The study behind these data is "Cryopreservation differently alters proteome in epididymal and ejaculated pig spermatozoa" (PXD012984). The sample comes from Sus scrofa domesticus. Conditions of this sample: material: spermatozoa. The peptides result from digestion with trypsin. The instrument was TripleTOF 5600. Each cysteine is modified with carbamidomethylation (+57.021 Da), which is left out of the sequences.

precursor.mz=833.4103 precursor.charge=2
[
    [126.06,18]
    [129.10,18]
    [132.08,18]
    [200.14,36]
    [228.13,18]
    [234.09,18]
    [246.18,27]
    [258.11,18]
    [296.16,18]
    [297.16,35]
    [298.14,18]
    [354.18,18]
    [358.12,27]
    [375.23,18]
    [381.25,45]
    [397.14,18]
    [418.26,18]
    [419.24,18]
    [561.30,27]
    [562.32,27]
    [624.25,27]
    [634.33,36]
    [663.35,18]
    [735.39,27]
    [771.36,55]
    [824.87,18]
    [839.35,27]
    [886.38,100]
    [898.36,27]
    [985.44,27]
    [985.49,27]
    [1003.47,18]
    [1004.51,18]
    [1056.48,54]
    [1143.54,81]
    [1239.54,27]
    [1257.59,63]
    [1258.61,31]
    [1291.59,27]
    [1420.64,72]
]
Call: (pyro)-QALLNSAVDHGSDEVK 0.99
Modified residues: cyclisation to pyroglutamate on the N-terminus; Molecular formula: C70H112N20O27; Monoisotopic mass: 1664.8006 Da; Precursor mass error: +3.3 ppm; Intensity explained: 49%; Backbone bonds with an ion: 9 of 15; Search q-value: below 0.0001; Residues whose order the peaks leave open: Q1-L3, H10-D13, V15-K16
Fragment ions: 246.18: y(2), 375.23: y(3), 771.36: y(7), 886.38: y(8), 985.44: y(9), 1056.48: y(10), 1143.54: y(11), 1257.59: y(12), 296.16: b(3), 1291.59: b(13), 1420.64: b(14), 129.10: y(1)-H2O, 1239.54: y(12)-H2O, 663.35: b(7)-H2O